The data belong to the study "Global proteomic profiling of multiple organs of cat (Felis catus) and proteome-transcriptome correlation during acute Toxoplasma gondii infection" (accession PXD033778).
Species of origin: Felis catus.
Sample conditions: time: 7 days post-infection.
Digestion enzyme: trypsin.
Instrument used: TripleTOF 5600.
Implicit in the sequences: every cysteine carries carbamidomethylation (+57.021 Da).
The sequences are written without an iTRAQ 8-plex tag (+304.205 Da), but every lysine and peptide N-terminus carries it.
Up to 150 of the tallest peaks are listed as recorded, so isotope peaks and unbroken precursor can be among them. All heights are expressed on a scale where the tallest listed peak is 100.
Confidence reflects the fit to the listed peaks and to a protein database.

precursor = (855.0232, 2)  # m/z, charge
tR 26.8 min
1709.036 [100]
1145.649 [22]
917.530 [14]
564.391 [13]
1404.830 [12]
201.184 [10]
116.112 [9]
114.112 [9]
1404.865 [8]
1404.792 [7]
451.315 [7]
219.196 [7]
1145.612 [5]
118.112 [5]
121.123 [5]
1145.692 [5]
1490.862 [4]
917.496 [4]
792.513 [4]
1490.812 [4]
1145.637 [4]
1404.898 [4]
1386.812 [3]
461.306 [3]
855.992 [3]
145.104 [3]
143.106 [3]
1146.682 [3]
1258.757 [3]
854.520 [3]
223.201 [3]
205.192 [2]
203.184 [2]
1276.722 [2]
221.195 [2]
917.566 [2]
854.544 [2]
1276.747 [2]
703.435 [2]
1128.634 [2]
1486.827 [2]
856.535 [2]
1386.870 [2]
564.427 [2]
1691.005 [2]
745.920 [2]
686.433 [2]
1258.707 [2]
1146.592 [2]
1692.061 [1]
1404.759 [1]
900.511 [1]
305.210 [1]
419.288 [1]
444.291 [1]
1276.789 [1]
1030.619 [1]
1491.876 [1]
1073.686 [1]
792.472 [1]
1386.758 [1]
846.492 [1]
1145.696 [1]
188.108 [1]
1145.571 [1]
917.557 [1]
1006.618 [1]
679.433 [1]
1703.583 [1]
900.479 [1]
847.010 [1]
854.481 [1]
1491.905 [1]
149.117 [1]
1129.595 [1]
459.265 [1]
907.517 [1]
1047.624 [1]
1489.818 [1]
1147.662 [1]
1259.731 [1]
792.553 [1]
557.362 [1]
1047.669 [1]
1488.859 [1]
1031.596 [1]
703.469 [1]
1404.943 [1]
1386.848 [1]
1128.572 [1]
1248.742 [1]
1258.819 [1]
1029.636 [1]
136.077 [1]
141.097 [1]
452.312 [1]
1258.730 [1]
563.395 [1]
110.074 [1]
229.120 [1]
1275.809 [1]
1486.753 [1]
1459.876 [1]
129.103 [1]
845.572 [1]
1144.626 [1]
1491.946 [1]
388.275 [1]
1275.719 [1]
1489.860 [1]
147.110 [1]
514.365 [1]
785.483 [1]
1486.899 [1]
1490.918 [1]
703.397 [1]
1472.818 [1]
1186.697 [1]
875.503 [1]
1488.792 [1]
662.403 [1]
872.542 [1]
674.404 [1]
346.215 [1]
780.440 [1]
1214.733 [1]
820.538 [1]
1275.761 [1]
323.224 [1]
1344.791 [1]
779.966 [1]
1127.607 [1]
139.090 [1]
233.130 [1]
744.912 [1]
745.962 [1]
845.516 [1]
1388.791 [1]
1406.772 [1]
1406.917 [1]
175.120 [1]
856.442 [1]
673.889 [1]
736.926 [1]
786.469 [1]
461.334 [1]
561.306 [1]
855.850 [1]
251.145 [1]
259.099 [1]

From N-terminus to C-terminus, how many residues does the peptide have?
It has 9 residues.

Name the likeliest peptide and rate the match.
RLEVDIDIK, high, 99%

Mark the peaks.
reporter ion = 114.112, reporter ion = 116.112, reporter ion = 118.112, reporter ion = 121.123, tag ion = 305.210, y1 = 451.315, b5 2+ = 459.265, b1 = 461.306, b2-NH3 = 557.362, y2 = 564.391, y3-NH3 = 662.403, y3 = 679.433, b3 = 703.435, b4-NH3 = 785.483, y4 = 792.513, prec-NH3 2+ = 846.492, b5-NH3 = 900.511, y5 = 907.517, b5 = 917.530, y6 = 1006.618, b6 = 1030.619, b7-H2O = 1127.607, b7-NH3 = 1128.634, b7 = 1145.649, y8 = 1248.742, b8 = 1258.707, prec = 1709.036

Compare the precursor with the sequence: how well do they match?
The m/z should be 855.0245 in theory, so the error is -1.5 ppm.

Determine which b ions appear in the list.
b1, b3, b5, b6, b7 and b8.